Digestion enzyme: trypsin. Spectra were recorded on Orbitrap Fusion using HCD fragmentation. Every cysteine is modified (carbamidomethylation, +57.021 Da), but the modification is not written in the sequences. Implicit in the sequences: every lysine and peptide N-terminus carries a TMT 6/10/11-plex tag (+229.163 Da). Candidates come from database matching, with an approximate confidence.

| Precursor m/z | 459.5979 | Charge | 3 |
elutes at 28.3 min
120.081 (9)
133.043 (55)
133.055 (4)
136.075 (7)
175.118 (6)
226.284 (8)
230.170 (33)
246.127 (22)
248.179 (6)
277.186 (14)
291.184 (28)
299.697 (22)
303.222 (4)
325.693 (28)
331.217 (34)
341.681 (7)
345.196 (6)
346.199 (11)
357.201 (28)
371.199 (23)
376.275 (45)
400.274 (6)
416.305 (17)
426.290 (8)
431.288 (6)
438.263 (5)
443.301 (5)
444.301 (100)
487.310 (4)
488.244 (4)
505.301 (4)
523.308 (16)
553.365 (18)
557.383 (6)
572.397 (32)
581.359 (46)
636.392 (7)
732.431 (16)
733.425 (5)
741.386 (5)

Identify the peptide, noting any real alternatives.
TLHCLM(ox)K
Estimated probability: 99%

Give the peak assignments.
y1 +K at 376.275 | y2 +M(ox) at 523.308 | y3 +L at 636.392 | b1 +T at 331.217 | b2 +L at 444.301 | b3 +H at 581.359 | b3++ at 291.184 | b4 +C at 741.386 | b4++ at 371.199 | y2-H2O at 505.301 | y3-CH4SO at 572.397 | y4-CH4SO at 732.431 | b2-H2O at 426.290 | a1 at 303.222 | a2 at 416.305 | a3 at 553.365 | prec-CH4SO+++ at 438.263 | C(cam) immonium at 133.043 | tag ion at 230.170